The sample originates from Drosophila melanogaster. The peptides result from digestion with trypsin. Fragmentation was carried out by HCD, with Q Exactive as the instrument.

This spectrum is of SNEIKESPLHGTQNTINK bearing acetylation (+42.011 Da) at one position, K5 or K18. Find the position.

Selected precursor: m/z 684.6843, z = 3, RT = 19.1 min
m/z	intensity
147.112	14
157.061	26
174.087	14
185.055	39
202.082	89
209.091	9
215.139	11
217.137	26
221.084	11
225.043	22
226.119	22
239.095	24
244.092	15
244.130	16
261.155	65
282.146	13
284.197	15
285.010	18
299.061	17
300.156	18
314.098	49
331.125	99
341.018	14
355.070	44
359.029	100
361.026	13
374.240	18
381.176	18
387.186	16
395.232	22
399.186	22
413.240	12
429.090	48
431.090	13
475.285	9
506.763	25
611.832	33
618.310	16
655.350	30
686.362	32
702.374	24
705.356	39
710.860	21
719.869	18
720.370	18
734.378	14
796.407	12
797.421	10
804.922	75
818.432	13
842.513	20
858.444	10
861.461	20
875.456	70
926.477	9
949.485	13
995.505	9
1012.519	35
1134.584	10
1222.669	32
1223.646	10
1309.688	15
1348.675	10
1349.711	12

Ion(s) y2 at 261.155, y11(2+) at 611.832 and y9 at 1012.519: match for K5, no match for K18. The modification is on K5: SNEIK[+42.0106]ESPLHGTQNTINK.

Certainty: very high, 99%
Peaks accounted for: 331.125 (b3), 202.082 (b2), 804.922 (y14(2+)), 875.456 (y8), 261.155 (y2), 314.098 (b3-NH3), 185.055 (b2-NH3), 1012.519 (y9), 611.832 (y11(2+)), 1222.669 (y11), 655.350 (y12(2+)), 506.763 (y9(2+)), 395.232 (int EIK[+42.0106]-H2O), 710.860 (y13-H2O(2+)), 861.461 (y15(2+)), 720.370 (y13(2+) isotope), 719.869 (y13(2+)), 300.156 (int K[+42.0106]E), 374.240 (y3), 244.130 (y2-NH3), 387.186 (int K[+42.0106]ES), 244.092 (int NE), 284.197 (int IK[+42.0106]), 1309.688 (y12), 147.112 (y1), 174.087 (a2), 282.146 (int K[+42.0106]E-H2O), 818.432 (y7), 413.240 (int EIK[+42.0106]), 796.407 (y14-NH3(2+)), 215.139 (int TI), 475.285 (y4)